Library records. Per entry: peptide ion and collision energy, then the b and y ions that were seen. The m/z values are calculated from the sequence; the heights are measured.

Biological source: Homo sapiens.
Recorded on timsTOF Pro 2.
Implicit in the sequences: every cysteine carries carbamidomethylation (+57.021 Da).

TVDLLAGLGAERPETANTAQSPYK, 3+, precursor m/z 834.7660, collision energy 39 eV
1209.5746 <0.524> [y11]
1201.1216 <0.469> [y23^2]
1151.5873 <0.282> [y22^2]
1094.0739 <0.226> [y21^2]
1037.5319 <0.285> [y20^2]
980.9898 <0.629> [y19^2]
945.4713 <0.377> [y18^2]
916.9605 <0.541> [y17^2]
908.4472 <0.397> [y8]
860.4185 <1.000> [y16^2]
840.4825 <0.151> [b9]
831.9077 <0.482> [y15^2]
796.3892 <0.652> [y14^2]
794.4043 <0.377> [y7]
670.3770 <0.220> [b7]
653.8173 <0.479> [y12^2]
613.3555 <0.475> [b6]
542.3184 <0.174> [b5]
494.2609 <0.321> [y4]
429.2344 <0.505> [b4]
316.1503 <0.948> [b3]

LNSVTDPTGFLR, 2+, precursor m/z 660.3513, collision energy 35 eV
1206.6113 <0.143> [y11]
1092.5684 <0.193> [y10]
1005.5364 <0.050> [y9]
906.4680 <0.868> [y8]
828.4098 <0.239> [b8]
805.4203 <0.239> [y7]
690.3933 <1.000> [y6]
630.3093 <0.284> [b6]
593.3406 <0.213> [y5]
515.2824 <0.193> [b5]
492.2929 <0.273> [y4]
414.2347 <0.024> [b4]
315.1663 <0.048> [b3]
288.2030 <0.135> [y2]
228.1343 <0.219> [b2]

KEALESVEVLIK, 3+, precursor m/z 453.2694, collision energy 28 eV
787.4924 <0.224> [y7]
757.4091 <0.372> [b7]
700.4603 <0.490> [y6]
658.3406 <0.381> [b6]
601.3920 <1.000> [y5]
571.3086 <0.237> [b5]
472.3493 <0.651> [y4]
442.2660 <0.378> [b4]
373.2809 <0.516> [y3]
329.1819 <0.670> [b3]
260.1969 <0.654> [y2]
258.1448 <0.362> [b2]

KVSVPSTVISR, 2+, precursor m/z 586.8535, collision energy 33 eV
1044.6047 <0.396> [y10]
945.5364 <0.396> [y9]
858.5043 <0.346> [y8]
759.4359 <1.000> [y7]
662.3832 <0.756> [y6]
414.2711 <0.678> [b4]

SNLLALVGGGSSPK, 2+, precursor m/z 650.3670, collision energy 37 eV
985.5677 <0.198> [y11]
969.5364 <0.118> [b11]
872.4836 <0.684> [y10]
801.4465 <1.000> [y9]
688.3624 <0.737> [y8]
612.3715 <0.390> [b6]
589.2940 <0.917> [y7]
532.2725 <0.499> [y6]
499.2875 <0.403> [b5]
428.2504 <0.297> [b4]
331.1976 <0.362> [y3]
315.1663 <0.684> [b3]
244.1656 <0.461> [y2]
202.0822 <0.461> [b2]

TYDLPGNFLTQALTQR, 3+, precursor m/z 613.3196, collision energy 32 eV
930.5367 <0.359> [y8]
908.4149 <0.473> [b8]
817.4526 <0.778> [y7]
761.3464 <0.844> [b7]
716.4050 <0.479> [y6]
673.3648 <0.850> [y12^2]
588.3464 <0.377> [y5]
517.3093 <0.539> [y4]
493.2293 <0.646> [b4]
465.7720 <0.725> [y8^2]
380.1452 <1.000> [b3]

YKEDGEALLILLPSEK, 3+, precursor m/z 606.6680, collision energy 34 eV
1019.5044 <0.180> [b9]
912.5764 <0.598> [y8]
906.4203 <0.451> [b8]
799.4924 <0.662> [y7]
793.3363 <0.406> [b7]
722.2991 <0.895> [b6]
686.4083 <1.000> [y6]
573.3243 <0.695> [y5]
566.7979 <0.361> [b10^2]
536.2351 <0.575> [b4]
460.2402 <0.308> [y4]
363.1874 <0.542> [y3]

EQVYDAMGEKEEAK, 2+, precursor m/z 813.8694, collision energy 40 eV
1369.6304 <0.369> [y12]
1280.5464 <0.212> [b11]
1270.5620 <0.546> [y11]
1107.4987 <0.657> [y10]
992.4717 <0.246> [y9]
921.4346 <0.508> [y8]
837.3447 <0.339> [b7]
790.3941 <0.428> [y7]
733.3727 <0.479> [y6]
706.3043 <0.572> [b6]
635.2672 <0.581> [b5]
604.3301 <0.428> [y5]
520.2402 <0.437> [b4]
357.1768 <1.000> [b3]

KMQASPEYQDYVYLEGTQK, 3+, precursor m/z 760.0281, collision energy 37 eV
1603.7097 <0.076> [b13]
1440.6464 <0.108> [b12]
1215.5892 <0.243> [y10]
1178.5146 <0.349> [b10]
1100.5623 <0.558> [y9]
937.4989 <0.167> [y8]
935.4291 <0.496> [b8]
858.9005 <0.334> [b14^2]
838.4305 <1.000> [y7]
772.3658 <0.155> [b7]
675.3672 <0.400> [y6]
671.2926 <0.307> [b11^2]
608.2982 <0.550> [y10^2]
589.7610 <0.406> [b10^2]
562.2831 <0.260> [y5]
546.2704 <0.334> [b5]
459.2384 <0.246> [b4]
433.2405 <0.334> [y4]
419.7189 <0.420> [y7^2]
376.2191 <0.403> [y3]
230.1228 <0.376> [b4^2]

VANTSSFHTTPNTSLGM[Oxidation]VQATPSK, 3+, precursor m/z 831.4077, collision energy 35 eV
1349.6730 <0.313> [y13]
1161.5552 <0.330> [y22^2]
1134.5824 <0.359> [y11]
1104.5337 <0.328> [y21^2]
1081.5128 <0.325> [b21^2]
1054.0099 <0.409> [y20^2]
1047.5503 <0.316> [y10]
1046.4901 <0.638> [b10]
1030.9889 <0.264> [b20^2]
934.4662 <0.432> [y9]
877.4448 <0.278> [y8]
844.3948 <0.096> [b8]
808.3892 <0.545> [b16^2]
779.8784 <0.501> [b15^2]
730.4094 <0.496> [y7]
723.8665 <0.484> [y14^2]
723.3364 <0.464> [b14^2]
707.3359 <0.270> [b7]
679.8204 <0.461> [b13^2]
631.3409 <0.183> [y6]
572.2751 <0.316> [b11^2]
503.2824 <0.299> [y5]
473.2354 <0.302> [b5]
473.2249 <0.365> [b9^2]
467.7368 <0.560> [y9^2]
439.2260 <0.232> [y8^2]
432.2453 <1.000> [y4]
331.1976 <0.412> [y3]

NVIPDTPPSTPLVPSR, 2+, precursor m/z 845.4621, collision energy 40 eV
1363.7216 <0.371> [y13]
1266.6688 <0.419> [y12]
1151.6418 <0.351> [y11]
1119.5681 <0.774> [b11]
1050.5942 <0.355> [y10]
1022.5153 <0.335> [b10]
953.5414 <0.407> [y9]
769.4567 <0.871> [y7]
737.3828 <0.419> [b7]
668.4090 <0.532> [y6]
640.3301 <0.669> [b6]
458.2722 <0.391> [y4]
359.2037 <1.000> [y3]
327.2027 <0.887> [b3]
214.1186 <0.709> [b2]

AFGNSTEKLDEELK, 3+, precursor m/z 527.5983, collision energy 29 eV
1104.5782 <0.209> [y9]
1003.5306 <0.436> [y8]
874.4880 <0.301> [y7]
835.3945 <0.368> [b8]
755.3752 <0.646> [y13^2]
746.3931 <0.365> [y6]
681.8410 <1.000> [y12^2]
653.3303 <0.747> [y11^2]
633.3090 <0.088> [y5]
596.3088 <0.618> [y10^2]
578.2569 <0.281> [b6]
518.2820 <0.622> [y4]
474.7429 <0.777> [b9^2]
437.7477 <0.784> [y7^2]
389.2395 <0.497> [y3]
260.1969 <0.344> [y2]

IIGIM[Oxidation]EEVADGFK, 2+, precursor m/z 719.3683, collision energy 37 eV
1211.5613 <0.846> [y11]
1041.4557 <0.528> [y9]
894.4203 <0.420> [y8]
765.3777 <0.518> [y7]
673.3589 <0.385> [b6]
636.3351 <0.584> [y6]
544.3163 <0.533> [b5]
537.2667 <0.415> [y5]
466.2296 <1.000> [y4]
351.2027 <0.759> [y3]
284.1969 <0.759> [b3]
227.1754 <0.913> [b2]